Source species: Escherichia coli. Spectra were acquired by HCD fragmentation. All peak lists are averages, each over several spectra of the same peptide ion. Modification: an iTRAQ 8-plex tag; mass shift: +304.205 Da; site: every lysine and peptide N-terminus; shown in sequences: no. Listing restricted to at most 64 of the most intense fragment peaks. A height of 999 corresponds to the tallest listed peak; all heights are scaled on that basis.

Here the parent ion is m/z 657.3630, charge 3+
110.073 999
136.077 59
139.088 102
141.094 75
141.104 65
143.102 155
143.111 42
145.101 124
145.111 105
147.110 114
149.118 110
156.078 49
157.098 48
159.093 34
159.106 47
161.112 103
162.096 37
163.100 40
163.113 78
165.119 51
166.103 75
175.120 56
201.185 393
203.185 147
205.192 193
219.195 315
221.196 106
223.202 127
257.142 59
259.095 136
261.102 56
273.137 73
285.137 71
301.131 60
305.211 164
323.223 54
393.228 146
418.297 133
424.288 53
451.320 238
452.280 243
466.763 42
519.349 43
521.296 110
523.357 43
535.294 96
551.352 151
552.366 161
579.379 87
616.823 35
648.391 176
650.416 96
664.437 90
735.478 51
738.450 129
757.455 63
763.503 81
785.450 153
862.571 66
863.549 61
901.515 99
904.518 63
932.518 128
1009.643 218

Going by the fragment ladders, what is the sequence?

Given a precursor m/z of 657.3630 and a charge of 3+, the neutral mass equals 1969.067 Da.

y fragments, read from the C-terminus, starting with one water and one proton (19.018):
y1 451.320: +432.302 = K(+304.21)
y2 552.366: +101.046 = T
y3 738.450: +186.084 = W
y4 901.515: +163.065 = Y
Remaining mass between the last y ion and MH+: 1068.56 = a gap (residues unknown)

b series, reading in from the N-terminus, initial value a proton (1.007):
b1 418.297: +417.290 = L/I with the terminal +304.21
b2 519.349: +101.052 = T
b3 648.391: +129.042 = E
b4 785.450: +137.059 = H
b5 932.518: +147.068 = F

Given the precursor mass, the b ion at 932.518 and the y ion at 901.515 break bonds that are 137.05 apart: H

The spectrum matches LTEHFHYWTK, whose calculated mass is 1969.067 Da. Note that the steps do not separate L from I.

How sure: 0.99
Explained peaks: imm(H) = 110.07 | imm(Y) = 136.08 | imm(W) = 159.09 | whole tag = 305.21 | b4++ = 393.23 | b1+ = 418.30 | y1+ = 451.32 | b5++ = 466.76 | b2+ = 519.35 | b6++ = 535.29 | y2+ = 552.37 | b7++ = 616.82 | b3+ = 648.39 | y3+ = 738.45 | a4+ = 757.46 | b4+ = 785.45 | y4+ = 901.52 | a5+ = 904.52 | b5+ = 932.52